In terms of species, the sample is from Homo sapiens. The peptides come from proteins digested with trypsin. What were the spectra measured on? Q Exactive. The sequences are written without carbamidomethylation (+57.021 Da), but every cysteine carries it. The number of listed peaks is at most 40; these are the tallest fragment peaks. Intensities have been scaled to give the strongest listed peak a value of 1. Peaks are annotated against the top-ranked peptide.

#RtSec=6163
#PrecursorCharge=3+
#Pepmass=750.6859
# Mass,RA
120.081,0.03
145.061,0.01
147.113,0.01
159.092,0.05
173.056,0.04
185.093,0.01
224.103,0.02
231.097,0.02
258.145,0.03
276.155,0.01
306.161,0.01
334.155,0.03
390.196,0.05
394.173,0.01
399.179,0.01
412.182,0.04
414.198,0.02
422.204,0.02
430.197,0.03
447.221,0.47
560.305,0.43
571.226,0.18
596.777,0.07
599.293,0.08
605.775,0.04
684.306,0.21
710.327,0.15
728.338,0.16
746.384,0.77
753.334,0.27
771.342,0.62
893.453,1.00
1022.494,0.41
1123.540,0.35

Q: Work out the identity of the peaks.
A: 893.45 (y(7)+) | 746.38 (y(6)+) | 771.34 (b(7)+) | 447.22 (y(4)+) | 560.31 (y(5)+) | 1022.49 (y(8)+) | 1123.54 (y(9)+) | 753.33 (b(7)-H2O+) | 684.31 (b(6)+) | 571.23 (b(5)+) | 390.20 (y(3)+) | 159.09 (imm(W)) | 173.06 (b(1)+) | 605.78 (b(12)-H2O++) | 120.08 (imm(F)) | 258.15 (y(2)-H2O+) | 430.20 (y(4)-NH3+) | 334.16 (internal FW) | 414.20 (internal LGNE) | 231.10 (internal TE) | 185.09 (internal SP) | 145.06 (a(1)+) | 276.16 (y(2)+) | 399.18 (internal GFGH) | 306.16 (internal FW-CO) | 147.11 (y(1)+)

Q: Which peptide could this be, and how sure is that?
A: (carb)-EGFGHLSPTGTTEFWLGNEK
Confidence: high, 85%

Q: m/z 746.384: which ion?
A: m/z 746.384 is due to y(6)+, that is, the last 6 residues (WLGNEK), charge 1+.